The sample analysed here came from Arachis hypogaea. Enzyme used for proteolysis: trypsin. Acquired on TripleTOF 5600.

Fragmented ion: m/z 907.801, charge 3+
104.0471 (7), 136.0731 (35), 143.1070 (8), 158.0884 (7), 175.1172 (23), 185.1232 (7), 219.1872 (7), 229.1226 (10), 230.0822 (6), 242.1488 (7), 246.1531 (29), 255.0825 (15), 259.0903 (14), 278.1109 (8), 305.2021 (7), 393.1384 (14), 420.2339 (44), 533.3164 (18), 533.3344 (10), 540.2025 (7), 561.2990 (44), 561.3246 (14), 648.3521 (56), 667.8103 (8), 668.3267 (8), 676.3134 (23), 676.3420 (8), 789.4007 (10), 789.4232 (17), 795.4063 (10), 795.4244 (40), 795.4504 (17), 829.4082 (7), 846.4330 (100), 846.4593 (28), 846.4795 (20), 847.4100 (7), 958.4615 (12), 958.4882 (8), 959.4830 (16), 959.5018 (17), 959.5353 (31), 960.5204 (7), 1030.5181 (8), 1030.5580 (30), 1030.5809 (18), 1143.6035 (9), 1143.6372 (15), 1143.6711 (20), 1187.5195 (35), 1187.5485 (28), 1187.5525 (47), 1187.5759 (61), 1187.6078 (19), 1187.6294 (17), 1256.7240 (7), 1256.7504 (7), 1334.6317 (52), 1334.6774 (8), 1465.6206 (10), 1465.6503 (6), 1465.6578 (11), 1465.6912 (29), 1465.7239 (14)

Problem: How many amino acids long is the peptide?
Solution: A total of 21 residues.

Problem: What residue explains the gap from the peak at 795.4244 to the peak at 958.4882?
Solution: The spacing comes out at 163.0638. That corresponds to tyrosine (Y), residue mass 163.0633.

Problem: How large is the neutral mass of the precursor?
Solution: Take the m/z, subtract 1.00728, multiply what remains by 3, and you get 2720.381 Da.

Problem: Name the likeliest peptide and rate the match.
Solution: [iTRAQ8plex]-DIDFYNDFMIIALGLDSVEAR
Posterior probability: 99%

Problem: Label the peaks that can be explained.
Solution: imm. Y = 136.0731; y1 = 175.1172; y4-NH3 2+ = 229.1226; internal ALG = 242.1488; y2 = 246.1531; internal YN = 278.1109; internal YND = 393.1384; b1 = 420.2339; b2 = 533.3164; y5 = 561.2990; b3 = 648.3521; y6 = 676.3134; y7 = 789.4007; b4 = 795.4244; y8-NH3 = 829.4082; y8 = 846.4330; b5 = 958.4882; y9 = 959.5018; y10 = 1030.5580; y11 = 1143.6372; b7 = 1187.5525; y12 = 1256.7240; b8 = 1334.6317; b9 = 1465.6578

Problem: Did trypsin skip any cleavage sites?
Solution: Count: 0.

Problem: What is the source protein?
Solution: NEDD8-activating enzyme E1 catalytic subunit (Ahy_B04g069408, A0A444ZCH9), residues 126 to 146 (shared; other genes: 1).

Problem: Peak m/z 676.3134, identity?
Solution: m/z 676.3134 is due to y6, that is, the last 6 residues (DSVEAR), charge 1+.

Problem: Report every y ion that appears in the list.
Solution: y1, y2, y5, y6, y7, y8, y9, y10, y11 and y12.